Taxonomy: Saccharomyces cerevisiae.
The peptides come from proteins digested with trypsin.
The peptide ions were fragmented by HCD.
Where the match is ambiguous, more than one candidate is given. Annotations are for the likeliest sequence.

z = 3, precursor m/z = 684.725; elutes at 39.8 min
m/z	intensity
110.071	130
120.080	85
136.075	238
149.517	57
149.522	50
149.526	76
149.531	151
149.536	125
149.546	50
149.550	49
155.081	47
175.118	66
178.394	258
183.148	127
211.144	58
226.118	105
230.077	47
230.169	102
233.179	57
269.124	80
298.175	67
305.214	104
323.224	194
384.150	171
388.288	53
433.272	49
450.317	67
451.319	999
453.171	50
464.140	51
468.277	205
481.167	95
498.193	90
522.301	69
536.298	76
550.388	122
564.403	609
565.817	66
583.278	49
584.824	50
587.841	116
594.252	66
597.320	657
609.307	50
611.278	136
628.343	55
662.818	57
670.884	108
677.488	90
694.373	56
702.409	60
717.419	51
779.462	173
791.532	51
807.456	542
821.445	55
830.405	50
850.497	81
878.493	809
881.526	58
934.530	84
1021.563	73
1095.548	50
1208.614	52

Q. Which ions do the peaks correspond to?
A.
y_1 +K[+304.2071]	451.319
y_2 +I	564.403
y_3 +L	677.488
y_4 +N	791.532
y_8^2	587.841
b_1 +[+304.2071]-Y	468.277
b_2 +E	597.320
b_3 +P	694.373
b_4 +L	807.456
b_5 +A	878.493
a_4	779.462
a_5	850.497
int. PG	155.081
int. PL-28	183.148
int. PL	211.144
int. APG	226.118
int. ND	230.077
int. PGN	269.124
int. PGND	384.150
int. PGNDN	498.193
int. PGNDNL	611.278
Imm-Y	136.075
tag ion	305.214

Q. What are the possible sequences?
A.
  [+304.2071]-YEPLAPGNDNLIK[+304.2071] - 99%

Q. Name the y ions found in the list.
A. y1, y2, y3, y4 and y8.